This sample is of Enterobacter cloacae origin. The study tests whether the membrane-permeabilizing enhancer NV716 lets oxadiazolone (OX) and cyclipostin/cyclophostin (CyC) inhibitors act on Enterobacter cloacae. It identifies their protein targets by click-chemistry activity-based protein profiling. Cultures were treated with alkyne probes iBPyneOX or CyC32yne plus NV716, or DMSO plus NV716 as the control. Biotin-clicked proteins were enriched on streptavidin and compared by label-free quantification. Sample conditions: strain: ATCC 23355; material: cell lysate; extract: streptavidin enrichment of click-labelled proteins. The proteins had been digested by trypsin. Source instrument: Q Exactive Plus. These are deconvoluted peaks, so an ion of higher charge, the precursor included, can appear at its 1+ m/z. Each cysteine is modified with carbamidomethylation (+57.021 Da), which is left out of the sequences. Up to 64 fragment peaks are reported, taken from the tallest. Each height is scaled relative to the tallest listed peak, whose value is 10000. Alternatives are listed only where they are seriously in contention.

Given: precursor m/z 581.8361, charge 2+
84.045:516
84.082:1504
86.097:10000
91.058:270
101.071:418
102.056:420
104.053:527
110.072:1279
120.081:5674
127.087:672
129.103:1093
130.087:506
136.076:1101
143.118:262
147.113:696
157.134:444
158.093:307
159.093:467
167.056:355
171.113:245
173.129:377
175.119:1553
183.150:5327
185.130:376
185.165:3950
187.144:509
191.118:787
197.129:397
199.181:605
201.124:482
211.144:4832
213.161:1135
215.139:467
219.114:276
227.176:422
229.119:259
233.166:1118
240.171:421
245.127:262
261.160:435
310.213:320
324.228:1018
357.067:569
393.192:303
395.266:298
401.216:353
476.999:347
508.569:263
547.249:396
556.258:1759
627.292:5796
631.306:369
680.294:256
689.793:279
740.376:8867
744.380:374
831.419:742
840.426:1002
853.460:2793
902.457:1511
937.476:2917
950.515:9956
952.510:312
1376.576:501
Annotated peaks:
- 175.119: y1 +R
- 393.192: y3 +MS
- 556.258: y4 +Y
- 627.292: y5 +A
- 740.376: y6 +I
- 853.460: y7 +L
- 950.515: y8 +P
- 213.161: b2 +IV
- 310.213: b3 +P
- 158.093: y1-NH3
- 245.127: y2-NH3
- 185.165: a2
- 157.134: internal IA-CO
- 183.150: internal PL-CO
- 185.130: internal IA
- 197.129: internal VP
- 199.181: internal LI-CO
- 211.144: internal PL
- 227.176: internal LI
- 324.228: internal PLI
- 395.266: internal PLIA
- 86.097: Imm-L/I
- 104.053: Imm-M
- 136.076: Imm-Y
Assignment: IVPLIAYMSR
Match probability: 99%
Other candidates: none found
Mods: none | Calculated mass: 1161.6580 Da | Share of listed intensity explained: 68% | Backbone bonds with an ion: 7 of 9